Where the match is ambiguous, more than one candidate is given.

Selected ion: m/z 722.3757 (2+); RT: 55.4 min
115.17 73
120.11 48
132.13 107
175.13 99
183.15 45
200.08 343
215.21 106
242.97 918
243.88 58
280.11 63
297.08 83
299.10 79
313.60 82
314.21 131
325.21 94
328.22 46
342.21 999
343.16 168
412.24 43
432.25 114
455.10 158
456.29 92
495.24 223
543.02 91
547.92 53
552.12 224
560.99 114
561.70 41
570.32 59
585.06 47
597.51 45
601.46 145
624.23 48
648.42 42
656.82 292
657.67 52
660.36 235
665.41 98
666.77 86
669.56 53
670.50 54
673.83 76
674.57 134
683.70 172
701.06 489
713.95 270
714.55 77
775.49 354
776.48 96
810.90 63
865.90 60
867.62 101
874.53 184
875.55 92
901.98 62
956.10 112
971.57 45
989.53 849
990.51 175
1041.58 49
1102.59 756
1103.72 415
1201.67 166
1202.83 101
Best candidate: (+43.01)-AQVLDVDVEKER, strong
Mods: carbamylation on the N-terminus
Chemical formula: C60H102N18O23
Error: +0.2 ppm
Intensity explained: 61%
Bond coverage: 9 of 11
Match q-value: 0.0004
Protein: 30S ribosomal protein S1 (rpsA, A0A1S1P200)
Location: 427-438
Species: Methylorubrum extorquens
Stretches of unproven order: V8-E9, K10-E11
Fragment annotation: b1 115.17 | y1 175.13 | a2 215.21 | b2 242.97 | a3 314.21 | b3-NH3 325.21 | b3 342.21 | y3 432.25 | y8++ 495.24 | y9-H2O++ 543.02 | b5 570.32 | y10++ 601.46 | y5 660.36 | y11++ 665.41 | b6 669.56 | y6 775.49 | y6 iso1 776.48 | y7 874.53 | y7 iso1 875.55 | y8-H2O 971.57 | y8 989.53 | y8 iso1 990.51 | y9 1102.59 | y9 iso1 1103.72 | y10 1201.67 | y10 iso1 1202.83

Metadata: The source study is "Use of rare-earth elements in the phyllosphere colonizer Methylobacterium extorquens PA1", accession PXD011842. Organism of origin: Methylorubrum extorquens PA1. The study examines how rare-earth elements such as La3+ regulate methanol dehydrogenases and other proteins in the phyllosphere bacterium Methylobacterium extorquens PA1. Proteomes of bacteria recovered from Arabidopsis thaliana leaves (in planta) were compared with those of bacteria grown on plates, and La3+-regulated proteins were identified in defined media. The sample: strain: PA1; material: bacterial cells. Cleaved with trypsin. The mass spectrometer used was Orbitrap Fusion, with HCD as the fragmentation method. Fragment tolerance: 0.5 m/z.